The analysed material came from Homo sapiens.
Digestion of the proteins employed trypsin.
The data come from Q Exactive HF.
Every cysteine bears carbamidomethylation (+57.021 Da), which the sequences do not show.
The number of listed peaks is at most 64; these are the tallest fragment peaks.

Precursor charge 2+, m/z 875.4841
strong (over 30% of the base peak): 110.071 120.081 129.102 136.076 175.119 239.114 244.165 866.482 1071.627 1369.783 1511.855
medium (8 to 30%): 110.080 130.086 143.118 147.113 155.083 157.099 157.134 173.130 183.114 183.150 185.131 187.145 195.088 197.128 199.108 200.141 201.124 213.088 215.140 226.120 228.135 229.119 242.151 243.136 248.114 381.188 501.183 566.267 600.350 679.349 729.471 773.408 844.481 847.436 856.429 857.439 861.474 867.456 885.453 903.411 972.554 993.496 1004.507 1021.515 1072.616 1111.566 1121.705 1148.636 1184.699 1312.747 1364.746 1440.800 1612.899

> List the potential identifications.
HTAAGQLVQDLLTQVR
How sure: 99%

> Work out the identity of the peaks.
110.071 = H immonium; 175.119 = y1+; 187.145 = internal LT-CO; 197.128 = internal LT-H2O; 200.141 = internal VQ-CO; 201.124 = internal DL-CO; 215.140 = internal LT; 228.135 = internal VQ; 229.119 = internal DL; 239.114 = b2+; 242.151 = internal QL; 381.188 = b4+; 566.267 = b6+; 679.349 = b7+; 729.471 = y6+; 844.481 = y7+; 866.482 = p-H2O++; 972.554 = y8+; 1021.515 = b10+; 1071.627 = y9+; 1184.699 = y10+; 1312.747 = y11+; 1369.783 = y12+; 1440.800 = y13+; 1511.855 = y14+; 1612.899 = y15+